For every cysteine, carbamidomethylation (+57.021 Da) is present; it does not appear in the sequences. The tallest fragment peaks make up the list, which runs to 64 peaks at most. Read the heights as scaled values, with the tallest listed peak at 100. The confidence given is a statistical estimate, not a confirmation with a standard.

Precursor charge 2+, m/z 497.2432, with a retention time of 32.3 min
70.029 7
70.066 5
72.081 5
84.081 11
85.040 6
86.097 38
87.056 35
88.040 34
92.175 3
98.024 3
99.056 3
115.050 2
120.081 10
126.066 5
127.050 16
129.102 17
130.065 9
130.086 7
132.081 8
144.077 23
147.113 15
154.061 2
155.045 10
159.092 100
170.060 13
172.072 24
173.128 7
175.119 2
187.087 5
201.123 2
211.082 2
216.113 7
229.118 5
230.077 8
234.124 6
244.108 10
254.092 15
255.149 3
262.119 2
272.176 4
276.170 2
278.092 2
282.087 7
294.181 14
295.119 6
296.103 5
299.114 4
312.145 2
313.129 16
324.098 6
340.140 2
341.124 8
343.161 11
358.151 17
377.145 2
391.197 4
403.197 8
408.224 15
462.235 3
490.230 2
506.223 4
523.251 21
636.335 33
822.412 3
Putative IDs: {"NGWIDNFK": "99%"}
Formula: C46H64N12O13; Intensity explained: 75%; Bond coverage: 6 of 7; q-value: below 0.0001; From protein: Exported protein (VSAL_I2192, B6EIK7); Neutral mass: 992.472 Da
Fragment annotation:
70.029 7 none
70.066 5 none
72.081 5 none
84.081 11 Imm-K-17
85.040 6 none
86.097 38 Imm-L/I
87.056 35 a1
88.040 34 Imm-D
92.175 3 none
98.024 3 none
99.056 3 none
115.050 2 none
120.081 10 Imm-F
126.066 5 none
127.050 16 none
129.102 17 y1-18
130.065 9 none
130.086 7 y1-17
132.081 8 none
144.077 23 a2
147.113 15 y1
154.061 2 b2-18
155.045 10 b2-17
159.092 100 Imm-W
170.060 13 none
172.072 24 b2
173.128 7 none
175.119 2 none
187.087 5 none
201.123 2 internal-ID-28
211.082 2 none
216.113 7 internal-GW-28
229.118 5 internal-ID
230.077 8 internal-DN
234.124 6 internal-NF-28
244.108 10 internal-GW
254.092 15 none
255.149 3 none
262.119 2 internal-NF
272.176 4 none
276.170 2 y2-18
278.092 2 none
282.087 7 none
294.181 14 y2
295.119 6 none
296.103 5 none
299.114 4 none
312.145 2 none
313.129 16 none
324.098 6 none
340.140 2 b3-18
341.124 8 b3-17
343.161 11 internal-IDN
358.151 17 b3
377.145 2 internal-DNF
391.197 4 y3-17
403.197 8 y6-17(2+)
408.224 15 y3
462.235 3 none
490.230 2 internal-IDNF
506.223 4 y4-17
523.251 21 y4
636.335 33 y5
822.412 3 y6

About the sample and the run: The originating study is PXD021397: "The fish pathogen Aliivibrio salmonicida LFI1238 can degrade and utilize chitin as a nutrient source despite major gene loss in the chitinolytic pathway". The sample comes from Aliivibrio salmonicida LFI1238. Cleaved with trypsin. Which instrument and fragmentation? Q Exactive and HCD.